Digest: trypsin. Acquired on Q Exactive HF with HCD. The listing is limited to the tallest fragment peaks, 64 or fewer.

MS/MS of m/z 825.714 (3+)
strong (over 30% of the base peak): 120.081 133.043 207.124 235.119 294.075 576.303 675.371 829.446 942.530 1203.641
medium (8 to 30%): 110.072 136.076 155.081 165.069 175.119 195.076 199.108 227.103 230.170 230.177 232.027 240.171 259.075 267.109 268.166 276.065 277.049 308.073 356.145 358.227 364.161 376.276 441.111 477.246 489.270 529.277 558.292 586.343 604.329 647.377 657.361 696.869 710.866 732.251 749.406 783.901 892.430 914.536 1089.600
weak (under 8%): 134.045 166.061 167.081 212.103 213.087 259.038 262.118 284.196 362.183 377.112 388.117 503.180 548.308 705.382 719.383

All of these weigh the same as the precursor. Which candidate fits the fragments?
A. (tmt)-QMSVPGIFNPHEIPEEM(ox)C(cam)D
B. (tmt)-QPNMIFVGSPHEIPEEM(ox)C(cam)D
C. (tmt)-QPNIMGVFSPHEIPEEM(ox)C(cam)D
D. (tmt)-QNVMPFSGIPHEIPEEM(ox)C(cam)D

(A)
b and y ions matched to peaks: 13 for A, 7 for B, 7 for C and 7 for D.

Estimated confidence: confident
Explained peaks:
- imm(H), 110.07
- imm(F), 120.08
- imm(C(cam)), 133.04
- y1, 134.05
- int PG, 155.08
- int PE-CO, 199.11
- int PH-CO, 207.12
- int NP, 212.10
- int PE, 227.10
- whole tag, 230.17
- int PH, 235.12
- int FN, 262.12
- int HE, 267.11
- int PGI, 268.17
- y2-H2O, 276.07
- y2, 294.08
- int M(ox)C(cam), 308.07
- int PEE, 356.15
- b1, 358.23
- int PHE, 364.16
- y3-CH4SO, 377.11
- y3, 441.11
- int PHEI, 477.25
- b2, 489.27
- int PEEM(ox), 503.18
- int PGIFN, 529.28
- a3, 548.31
- b3-H2O, 558.29
- b3, 576.30
- a4, 647.38
- b4-H2O, 657.36
- b4, 675.37
- b11-NH3(2+), 710.87
- b11(2+), 719.38
- y6-CH4SO, 732.25
- b12(2+), 783.90
- b6, 829.45
- a7, 914.54
- b7, 942.53
- b8, 1089.60
- b9, 1203.64